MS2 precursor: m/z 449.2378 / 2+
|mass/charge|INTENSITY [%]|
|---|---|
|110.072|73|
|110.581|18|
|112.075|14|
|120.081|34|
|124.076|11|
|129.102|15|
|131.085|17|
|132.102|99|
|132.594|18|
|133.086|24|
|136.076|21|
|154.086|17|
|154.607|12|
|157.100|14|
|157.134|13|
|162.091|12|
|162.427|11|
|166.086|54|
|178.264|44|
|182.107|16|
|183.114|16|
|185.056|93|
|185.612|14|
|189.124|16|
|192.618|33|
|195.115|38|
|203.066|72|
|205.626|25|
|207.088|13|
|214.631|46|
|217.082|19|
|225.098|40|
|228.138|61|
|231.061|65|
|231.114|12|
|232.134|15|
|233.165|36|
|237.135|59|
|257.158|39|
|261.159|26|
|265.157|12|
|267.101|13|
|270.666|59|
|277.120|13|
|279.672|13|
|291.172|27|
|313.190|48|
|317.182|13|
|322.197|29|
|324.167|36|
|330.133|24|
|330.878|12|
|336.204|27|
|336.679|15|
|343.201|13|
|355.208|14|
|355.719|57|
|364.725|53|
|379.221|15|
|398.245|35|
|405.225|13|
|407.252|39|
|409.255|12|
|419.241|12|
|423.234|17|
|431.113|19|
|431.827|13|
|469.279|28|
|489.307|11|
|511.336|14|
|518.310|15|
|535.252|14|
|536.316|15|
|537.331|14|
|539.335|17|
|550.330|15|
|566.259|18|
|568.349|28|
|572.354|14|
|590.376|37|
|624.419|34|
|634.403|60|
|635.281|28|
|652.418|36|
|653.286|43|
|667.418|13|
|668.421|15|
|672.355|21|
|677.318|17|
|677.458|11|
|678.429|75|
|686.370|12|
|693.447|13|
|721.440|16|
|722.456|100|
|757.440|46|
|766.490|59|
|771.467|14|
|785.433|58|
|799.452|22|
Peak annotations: {"y1+ +L": 132.102, "y4+ +HSL": 469.279, "y5+ +V": 568.349, "y6+ +V": 667.418, "b2+ +DD": 231.061, "b3+ +V": 330.133, "b5+ +VH": 566.259, "b6+ +S": 653.286, "y5-H2O+": 550.330, "b6-H2O+": 635.281, "a2+": 203.066, "immonium H": 110.072}
Candidates, best first:
  DDVVHSLL: 99%
Explained intensity: 18%; Bonds covered: 6 of 7; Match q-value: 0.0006; Protein match: Probable JmjC domain-containing histone demethylation protein 2C (JMJD1C, Q15652); Organism: Homo sapiens; Observed mass: 896.461 Da; Stretches of unproven order: none

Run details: Sample: Homo sapiens. Sample conditions: clinical group: acute myeloid leukemia; extract: HLA-bound peptides (immunoprecipitation). Undigested sample; no protease applied. Spectra were acquired by HCD fragmentation.